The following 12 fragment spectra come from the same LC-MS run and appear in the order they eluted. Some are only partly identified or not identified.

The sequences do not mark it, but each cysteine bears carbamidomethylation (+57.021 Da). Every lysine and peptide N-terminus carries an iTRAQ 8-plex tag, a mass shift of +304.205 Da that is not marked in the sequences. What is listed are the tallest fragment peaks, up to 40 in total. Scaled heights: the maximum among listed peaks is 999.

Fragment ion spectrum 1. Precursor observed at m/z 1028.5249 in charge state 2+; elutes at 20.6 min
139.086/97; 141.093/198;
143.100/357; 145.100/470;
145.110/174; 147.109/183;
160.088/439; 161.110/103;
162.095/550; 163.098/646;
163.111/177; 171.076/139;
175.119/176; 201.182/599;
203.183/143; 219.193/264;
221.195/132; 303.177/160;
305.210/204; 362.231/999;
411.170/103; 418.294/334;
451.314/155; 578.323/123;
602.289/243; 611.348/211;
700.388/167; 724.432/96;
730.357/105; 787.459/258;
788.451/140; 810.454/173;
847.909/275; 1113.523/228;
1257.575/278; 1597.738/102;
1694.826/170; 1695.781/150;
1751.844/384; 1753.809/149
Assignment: GPP[+15.9949]GAVGSP[+15.9949]GVNGAP[+15.9949]GEAGR [35%]; or something unlisted [65%]
Neutral mass: 2055.035 Da
Peak identities:
139.086/97 ?; 141.093/198 ?;
143.100/357 ?; 145.100/470 ?;
145.110/174 ?; 147.109/183 ?;
160.088/439 ?; 161.110/103 ?;
162.095/550 ?; 163.098/646 ?;
163.111/177 ?; 171.076/139 ?;
175.119/176 y1; 201.182/599 ?;
203.183/143 ?; 219.193/264 ?;
221.195/132 ?; 303.177/160 y3;
305.210/204 intact tag; 362.231/999 b1;
411.170/103 ?; 418.294/334 ?;
451.314/155 ?; 578.323/123 ?;
602.289/243 y6; 611.348/211 b4-18;
700.388/167 b5; 724.432/96 ?;
730.357/105 y8; 787.459/258 ?;
788.451/140 ?; 810.454/173 ?;
847.909/275 y19^2+; 1113.523/228 y12;
1257.575/278 y14; 1597.738/102 y18;
1694.826/170 y19; 1695.781/150 ?;
1751.844/384 ?; 1753.809/149 ?

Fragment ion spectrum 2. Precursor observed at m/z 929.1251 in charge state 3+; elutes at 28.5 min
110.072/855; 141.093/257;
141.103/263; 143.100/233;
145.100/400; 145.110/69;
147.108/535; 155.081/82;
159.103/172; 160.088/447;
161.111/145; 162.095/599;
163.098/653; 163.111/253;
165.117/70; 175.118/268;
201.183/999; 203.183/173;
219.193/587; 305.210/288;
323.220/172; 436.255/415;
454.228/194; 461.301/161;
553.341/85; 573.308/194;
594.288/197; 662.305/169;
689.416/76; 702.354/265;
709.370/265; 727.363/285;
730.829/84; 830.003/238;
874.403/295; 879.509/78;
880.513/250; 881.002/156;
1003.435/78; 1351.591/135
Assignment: MHEGDEGPGHHHKPGLGEGTP via the M+1 peak [90%]
Organism: Homo sapiens; Neutral mass: 2784.353 Da (M+1 peak)
Peak identities:
110.072/855 imm H; 141.093/257 ?;
141.103/263 ?; 143.100/233 ?;
145.100/400 ?; 145.110/69 ?;
147.108/535 ?; 155.081/82 ?;
159.103/172 ?; 160.088/447 ?;
161.111/145 ?; 162.095/599 ?;
163.098/653 ?; 163.111/253 ?;
165.117/70 ?; 175.118/268 ?;
201.183/999 ?; 203.183/173 ?;
219.193/587 ?; 305.210/288 intact tag;
323.220/172 ?; 436.255/415 b1;
454.228/194 int(PGLGE); 461.301/161 ?;
553.341/85 ?; 573.308/194 b2;
594.288/197 ?; 662.305/169 ?;
689.416/76 ?; 702.354/265 b3;
709.370/265 ?; 727.363/285 y8;
730.829/84 ?; 830.003/238 ?;
874.403/295 b5; 879.509/78 ?;
880.513/250 ?; 881.002/156 ?;
1003.435/78 b6; 1351.591/135 b10

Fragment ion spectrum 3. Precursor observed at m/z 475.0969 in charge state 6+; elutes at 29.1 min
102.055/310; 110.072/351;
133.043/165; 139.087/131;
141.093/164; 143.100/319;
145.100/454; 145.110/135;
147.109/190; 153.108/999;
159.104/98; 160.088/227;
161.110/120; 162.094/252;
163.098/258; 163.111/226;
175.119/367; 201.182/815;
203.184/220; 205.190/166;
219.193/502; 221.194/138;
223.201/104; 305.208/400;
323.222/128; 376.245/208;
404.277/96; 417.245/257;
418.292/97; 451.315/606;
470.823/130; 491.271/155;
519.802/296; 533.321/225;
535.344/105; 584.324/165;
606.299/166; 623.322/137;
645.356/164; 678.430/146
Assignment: ADDKETCFAEEGKK via the M+1 peak [99%]
Organism: Homo sapiens; Neutral mass: 2844.538 Da (M+1 peak)
Peak identities:
102.055/310 imm E; 110.072/351 ?;
133.043/165 imm C(cam); 139.087/131 ?;
141.093/164 ?; 143.100/319 ?;
145.100/454 ?; 145.110/135 ?;
147.109/190 ?; 153.108/999 ?;
159.104/98 ?; 160.088/227 ?;
161.110/120 ?; 162.094/252 ?;
163.098/258 ?; 163.111/226 ?;
175.119/367 ?; 201.182/815 ?;
203.184/220 ?; 205.190/166 ?;
219.193/502 ?; 221.194/138 ?;
223.201/104 ?; 305.208/400 intact tag;
323.222/128 ?; 376.245/208 b1;
404.277/96 ?; 417.245/257 ?;
418.292/97 ?; 451.315/606 y1;
470.823/130 y3^2+; 491.271/155 b2;
519.802/296 b4^2+; 533.321/225 ?;
535.344/105 y4^2+; 584.324/165 b5^2+;
606.299/166 b3; 623.322/137 ?;
645.356/164 ?; 678.430/146 ?

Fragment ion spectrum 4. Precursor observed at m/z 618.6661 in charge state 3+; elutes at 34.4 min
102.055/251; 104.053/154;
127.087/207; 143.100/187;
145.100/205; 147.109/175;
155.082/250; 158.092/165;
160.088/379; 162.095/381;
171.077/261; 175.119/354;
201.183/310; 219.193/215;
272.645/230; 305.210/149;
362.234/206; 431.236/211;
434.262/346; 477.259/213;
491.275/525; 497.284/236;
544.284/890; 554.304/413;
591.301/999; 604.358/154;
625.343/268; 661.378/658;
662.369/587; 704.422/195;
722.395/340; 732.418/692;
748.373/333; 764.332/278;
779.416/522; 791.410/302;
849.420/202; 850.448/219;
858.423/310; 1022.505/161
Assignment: GEIGAVGN[+0.9840]AGPAGPAGPR via the M+1 peak [90%]
Organism: Homo sapiens; Neutral mass: 1852.976 Da (M+1 peak)
Peak identities:
102.055/251 imm E; 104.053/154 ?;
127.087/207 ?; 143.100/187 ?;
145.100/205 ?; 147.109/175 ?;
155.082/250 ?; 158.092/165 y1-17;
160.088/379 ?; 162.095/381 ?;
171.077/261 ?; 175.119/354 y1;
201.183/310 ?; 219.193/215 ?;
272.645/230 ?; 305.210/149 intact tag;
362.234/206 b1; 431.236/211 ?;
434.262/346 ?; 477.259/213 ?;
491.275/525 b2; 497.284/236 y5;
544.284/890 ?; 554.304/413 y6;
591.301/999 ?; 604.358/154 b3;
625.343/268 y7; 661.378/658 b4;
662.369/587 ?; 704.422/195 a5;
722.395/340 y8; 732.418/692 b5;
748.373/333 ?; 764.332/278 ?;
779.416/522 y9; 791.410/302 ?;
849.420/202 ?; 850.448/219 y10;
858.423/310 ?; 1022.505/161 y12

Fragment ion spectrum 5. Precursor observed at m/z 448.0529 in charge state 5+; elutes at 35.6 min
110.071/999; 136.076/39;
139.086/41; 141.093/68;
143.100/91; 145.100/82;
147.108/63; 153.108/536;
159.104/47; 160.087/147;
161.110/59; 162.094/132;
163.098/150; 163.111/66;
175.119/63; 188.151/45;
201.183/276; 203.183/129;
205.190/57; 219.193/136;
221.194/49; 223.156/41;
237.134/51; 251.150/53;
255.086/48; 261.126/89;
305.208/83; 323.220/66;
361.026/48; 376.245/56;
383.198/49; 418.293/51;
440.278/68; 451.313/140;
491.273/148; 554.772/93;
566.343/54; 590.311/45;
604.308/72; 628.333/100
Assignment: ADHHATNGVVHLIDK via the M+1 peak [95%]
Organism: Homo sapiens; Neutral mass: 2235.228 Da (M+1 peak)
Peak identities:
110.071/999 imm H; 136.076/39 ?;
139.086/41 ?; 141.093/68 ?;
143.100/91 ?; 145.100/82 ?;
147.108/63 ?; 153.108/536 ?;
159.104/47 ?; 160.087/147 ?;
161.110/59 ?; 162.094/132 ?;
163.098/150 ?; 163.111/66 ?;
175.119/63 ?; 188.151/45 ?;
201.183/276 ?; 203.183/129 ?;
205.190/57 ?; 219.193/136 ?;
221.194/49 ?; 223.156/41 ?;
237.134/51 ?; 251.150/53 ?;
255.086/48 ?; 261.126/89 ?;
305.208/83 intact tag; 323.220/66 ?;
361.026/48 ?; 376.245/56 b1;
383.198/49 b4^2+; 418.293/51 ?;
440.278/68 ?; 451.313/140 y1;
491.273/148 b2; 554.772/93 b8^2+;
566.343/54 y2; 590.311/45 ?;
604.308/72 b9^2+; 628.333/100 b3

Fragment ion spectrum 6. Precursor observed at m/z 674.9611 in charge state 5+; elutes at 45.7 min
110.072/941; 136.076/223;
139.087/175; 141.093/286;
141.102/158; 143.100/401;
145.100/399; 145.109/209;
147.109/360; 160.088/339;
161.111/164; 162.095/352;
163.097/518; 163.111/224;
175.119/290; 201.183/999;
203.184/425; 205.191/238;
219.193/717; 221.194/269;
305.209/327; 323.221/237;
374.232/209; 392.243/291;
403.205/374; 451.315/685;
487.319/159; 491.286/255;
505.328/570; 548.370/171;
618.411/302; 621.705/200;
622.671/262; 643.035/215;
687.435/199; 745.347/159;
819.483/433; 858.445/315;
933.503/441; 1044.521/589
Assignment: SLLSNVEGDNAVPMQHNN[+0.9840]RPTQPLK via the M+2 peak [35%]; or SLLSNVEGDNAVPMQHN[+0.9840]NRPTQPLK via the M+2 peak [25%]; or SLLSNVEGDNAVPMQ[+0.9840]HNNRPTQPLK via the M+2 peak [10%]; or SLLSNVEGDNAVPMQHNNRPTQ[+0.9840]PLK via the M+2 peak [10%]; or something unlisted [20%]
Neutral mass: 3369.769 Da (M+2 peak)
Peak identities for the leading candidate:
110.072/941 imm H; 136.076/223 ?;
139.087/175 ?; 141.093/286 ?;
141.102/158 ?; 143.100/401 ?;
145.100/399 ?; 145.109/209 ?;
147.109/360 ?; 160.088/339 ?;
161.111/164 ?; 162.095/352 ?;
163.097/518 ?; 163.111/224 ?;
175.119/290 ?; 201.183/999 ?;
203.184/425 ?; 205.191/238 ?;
219.193/717 ?; 221.194/269 ?;
305.209/327 intact tag; 323.221/237 ?;
374.232/209 ?; 392.243/291 b1;
403.205/374 ?; 451.315/685 y1;
487.319/159 b2-18; 491.286/255 ?;
505.328/570 b2; 548.370/171 ?;
618.411/302 b3; 621.705/200 ?;
622.671/262 y13^3+; 643.035/215 ?;
687.435/199 b4-18; 745.347/159 ?;
819.483/433 b5; 858.445/315 ?;
933.503/441 y13^2+; 1044.521/589 ?

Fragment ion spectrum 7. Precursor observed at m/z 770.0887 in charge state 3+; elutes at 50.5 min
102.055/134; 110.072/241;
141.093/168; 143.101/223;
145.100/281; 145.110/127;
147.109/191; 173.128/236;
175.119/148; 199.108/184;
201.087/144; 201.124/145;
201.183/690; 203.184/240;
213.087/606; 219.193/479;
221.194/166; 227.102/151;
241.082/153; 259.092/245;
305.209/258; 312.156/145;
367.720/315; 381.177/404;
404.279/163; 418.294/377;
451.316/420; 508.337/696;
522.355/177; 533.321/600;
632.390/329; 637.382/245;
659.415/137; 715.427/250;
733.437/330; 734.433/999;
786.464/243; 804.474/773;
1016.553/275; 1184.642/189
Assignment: IDVTAPDVSIEEPEGK via the M+1 peak [99%]
Organism: Homo sapiens; Neutral mass: 2307.244 Da (M+1 peak)
Peak identities:
102.055/134 imm E; 110.072/241 ?;
141.093/168 ?; 143.101/223 ?;
145.100/281 ?; 145.110/127 ?;
147.109/191 ?; 173.128/236 int(VT-28);
175.119/148 ?; 199.108/184 int(EP-28);
201.087/144 ?; 201.124/145 int(VT);
201.183/690 ?; 203.184/240 ?;
213.087/606 int(PD); 219.193/479 ?;
221.194/166 ?; 227.102/151 int(EP);
241.082/153 int(EE-18); 259.092/245 int(EE);
305.209/258 intact tag; 312.156/145 int(PDV);
367.720/315 y4^2+; 381.177/404 ?;
404.279/163 ?; 418.294/377 b1;
451.316/420 y1; 508.337/696 y2;
522.355/177 ?; 533.321/600 b2;
632.390/329 b3; 637.382/245 y3;
659.415/137 ?; 715.427/250 b4-18;
733.437/330 b4; 734.433/999 y4;
786.464/243 b5-18; 804.474/773 b5;
1016.553/275 b7; 1184.642/189 b9-18

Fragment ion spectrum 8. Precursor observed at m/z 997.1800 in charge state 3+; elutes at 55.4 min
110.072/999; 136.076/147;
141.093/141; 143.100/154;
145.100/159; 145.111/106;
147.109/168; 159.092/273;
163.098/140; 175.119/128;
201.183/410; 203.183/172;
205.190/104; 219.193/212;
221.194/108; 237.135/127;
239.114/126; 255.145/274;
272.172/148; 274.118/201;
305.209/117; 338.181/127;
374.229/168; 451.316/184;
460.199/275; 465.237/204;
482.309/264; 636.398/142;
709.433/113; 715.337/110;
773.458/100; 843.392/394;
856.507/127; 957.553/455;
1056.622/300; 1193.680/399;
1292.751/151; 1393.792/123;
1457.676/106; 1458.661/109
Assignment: CSYQPTMEGVHTVHVTFAGVPIPR via the M+2 peak [99%]
Organism: Homo sapiens; Neutral mass: 2988.518 Da (M+2 peak)
Peak identities:
110.072/999 imm H; 136.076/147 imm Y;
141.093/141 ?; 143.100/154 ?;
145.100/159 ?; 145.111/106 ?;
147.109/168 ?; 159.092/273 ?;
163.098/140 ?; 175.119/128 y1;
201.183/410 ?; 203.183/172 ?;
205.190/104 ?; 219.193/212 ?;
221.194/108 ?; 237.135/127 int(VH);
239.114/126 int(HT); 255.145/274 y2-17;
272.172/148 y2; 274.118/201 ?;
305.209/117 ?; 338.181/127 int(VHT);
374.229/168 ?; 451.316/184 ?;
460.199/275 ?; 465.237/204 b1;
482.309/264 y4; 636.398/142 ?;
709.433/113 y7; 715.337/110 b3;
773.458/100 ?; 843.392/394 b4;
856.507/127 y8; 957.553/455 y9;
1056.622/300 y10; 1193.680/399 y11;
1292.751/151 y12; 1393.792/123 y13;
1457.676/106 b10; 1458.661/109 ?

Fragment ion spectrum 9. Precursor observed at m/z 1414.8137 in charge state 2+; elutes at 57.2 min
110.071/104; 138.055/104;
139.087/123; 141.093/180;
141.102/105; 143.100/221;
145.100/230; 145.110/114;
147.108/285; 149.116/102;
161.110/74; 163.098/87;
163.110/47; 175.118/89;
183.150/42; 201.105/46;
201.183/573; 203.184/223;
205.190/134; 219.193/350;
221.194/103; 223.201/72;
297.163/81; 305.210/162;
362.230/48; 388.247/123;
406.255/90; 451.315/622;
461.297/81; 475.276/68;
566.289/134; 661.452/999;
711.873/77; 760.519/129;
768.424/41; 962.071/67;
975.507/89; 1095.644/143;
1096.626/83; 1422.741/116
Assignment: TCPKPDDLPFSTVVPLK via the M+2 peak [99%]
Organism: Homo sapiens; Neutral mass: 2827.613 Da (M+2 peak)
Peak identities:
110.071/104 ?; 138.055/104 ?;
139.087/123 ?; 141.093/180 ?;
141.102/105 ?; 143.100/221 ?;
145.100/230 ?; 145.110/114 ?;
147.108/285 ?; 149.116/102 ?;
161.110/74 ?; 163.098/87 ?;
163.110/47 ?; 175.118/89 ?;
183.150/42 ?; 201.105/46 ?;
201.183/573 ?; 203.184/223 ?;
205.190/134 ?; 219.193/350 ?;
221.194/103 ?; 223.201/72 ?;
297.163/81 ?; 305.210/162 intact tag;
362.230/48 ?; 388.247/123 ?;
406.255/90 b1; 451.315/622 y1;
461.297/81 ?; 475.276/68 ?;
566.289/134 b2; 661.452/999 y3;
711.873/77 ?; 760.519/129 y4;
768.424/41 b8^2+; 962.071/67 ?;
975.507/89 b12-18^2+; 1095.644/143 b4;
1096.626/83 ?; 1422.741/116 b7

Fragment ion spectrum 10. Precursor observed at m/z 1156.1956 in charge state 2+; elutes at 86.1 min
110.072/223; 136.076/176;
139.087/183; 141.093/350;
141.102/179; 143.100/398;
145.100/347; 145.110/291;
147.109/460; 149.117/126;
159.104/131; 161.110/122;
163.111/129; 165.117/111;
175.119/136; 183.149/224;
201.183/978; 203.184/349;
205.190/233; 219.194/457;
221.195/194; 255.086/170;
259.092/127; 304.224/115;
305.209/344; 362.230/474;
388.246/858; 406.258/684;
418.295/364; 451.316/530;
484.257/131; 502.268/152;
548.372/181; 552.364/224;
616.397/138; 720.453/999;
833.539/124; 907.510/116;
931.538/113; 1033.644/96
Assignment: TPIGSFLGSLSLLPATK via the M+1 peak [99%]
Organism: Homo sapiens; Neutral mass: 2310.377 Da (M+1 peak)
Peak identities:
110.072/223 ?; 136.076/176 ?;
139.087/183 ?; 141.093/350 ?;
141.102/179 ?; 143.100/398 ?;
145.100/347 ?; 145.110/291 ?;
147.109/460 ?; 149.117/126 ?;
159.104/131 ?; 161.110/122 ?;
163.111/129 ?; 165.117/111 ?;
175.119/136 ?; 183.149/224 ?;
201.183/978 ?; 203.184/349 ?;
205.190/233 ?; 219.194/457 ?;
221.195/194 ?; 255.086/170 ?;
259.092/127 ?; 304.224/115 ?;
305.209/344 intact tag; 362.230/474 ?;
388.246/858 ?; 406.258/684 b1;
418.295/364 ?; 451.316/530 y1;
484.257/131 ?; 502.268/152 ?;
548.372/181 ?; 552.364/224 y2;
616.397/138 b3; 720.453/999 y4;
833.539/124 y5; 907.510/116 b6;
931.538/113 ?; 1033.644/96 y7

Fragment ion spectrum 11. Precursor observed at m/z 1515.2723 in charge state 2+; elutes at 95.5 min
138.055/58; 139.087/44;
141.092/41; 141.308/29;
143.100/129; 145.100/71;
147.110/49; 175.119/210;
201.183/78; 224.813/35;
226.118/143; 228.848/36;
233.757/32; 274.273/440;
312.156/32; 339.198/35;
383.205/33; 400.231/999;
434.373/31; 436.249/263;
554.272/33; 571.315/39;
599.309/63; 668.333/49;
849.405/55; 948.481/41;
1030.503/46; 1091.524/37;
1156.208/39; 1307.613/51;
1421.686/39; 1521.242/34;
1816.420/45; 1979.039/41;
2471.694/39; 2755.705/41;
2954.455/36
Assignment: MYSYVTEELPQLINANFPVDPQR via the M+1 peak [85%]; or something unlisted [15%]
Organism: Homo sapiens; Neutral mass: 3028.530 Da (M+1 peak)
Peak identities:
138.055/58 ?; 139.087/44 ?;
141.092/41 ?; 141.308/29 ?;
143.100/129 ?; 145.100/71 ?;
147.110/49 ?; 175.119/210 y1;
201.183/78 ?; 224.813/35 ?;
226.118/143 int(PQ); 228.848/36 ?;
233.757/32 ?; 274.273/440 ?;
312.156/32 int(PVD); 339.198/35 ?;
383.205/33 y3-17; 400.231/999 y3;
434.373/31 ?; 436.249/263 b1;
554.272/33 ?; 571.315/39 a2;
599.309/63 b2; 668.333/49 b3-18;
849.405/55 b4; 948.481/41 b5;
1030.503/46 ?; 1091.524/37 ?;
1156.208/39 ?; 1307.613/51 b8;
1421.686/39 ?; 1521.242/34 ?;
1816.420/45 ?; 1979.039/41 ?;
2471.694/39 ?; 2755.705/41 ?;
2954.455/36 ?

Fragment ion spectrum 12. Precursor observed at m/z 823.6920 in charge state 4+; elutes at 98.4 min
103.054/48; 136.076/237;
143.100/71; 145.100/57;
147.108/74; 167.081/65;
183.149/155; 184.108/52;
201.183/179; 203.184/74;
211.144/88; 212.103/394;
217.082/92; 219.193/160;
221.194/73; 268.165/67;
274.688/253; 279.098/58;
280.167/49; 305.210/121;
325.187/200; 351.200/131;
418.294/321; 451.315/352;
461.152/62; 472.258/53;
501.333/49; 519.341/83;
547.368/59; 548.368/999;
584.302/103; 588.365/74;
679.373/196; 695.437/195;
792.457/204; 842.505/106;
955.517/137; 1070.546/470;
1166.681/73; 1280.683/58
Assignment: ITCIYDPLGTISEEDLPNLFFPK via the M+1 peak [99%]
Organism: Homo sapiens; Neutral mass: 3290.739 Da (M+1 peak)
Peak identities:
103.054/48 ?; 136.076/237 imm Y;
143.100/71 ?; 145.100/57 ?;
147.108/74 ?; 167.081/65 ?;
183.149/155 int(PL-28); 184.108/52 int(PN-28);
201.183/179 ?; 203.184/74 ?;
211.144/88 int(PL); 212.103/394 int(PN);
217.082/92 int(SE); 219.193/160 ?;
221.194/73 ?; 268.165/67 int(PLG);
274.688/253 y2^2+; 279.098/58 int(YD);
280.167/49 ?; 305.210/121 intact tag;
325.187/200 int(LPN); 351.200/131 ?;
418.294/321 b1; 451.315/352 y1;
461.152/62 int(SEED); 472.258/53 ?;
501.333/49 b2-18; 519.341/83 b2;
547.368/59 ?; 548.368/999 y2;
584.302/103 ?; 588.365/74 ?;
679.373/196 b3; 695.437/195 y3;
792.457/204 b4; 842.505/106 y4;
955.517/137 b5; 1070.546/470 b6;
1166.681/73 y7; 1280.683/58 b8

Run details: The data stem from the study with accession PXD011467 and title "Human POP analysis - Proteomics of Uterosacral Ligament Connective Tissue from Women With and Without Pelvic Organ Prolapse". Species of origin: Homo sapiens. The digestion used trypsin. Tandem mass spectra were obtained on Q Exactive.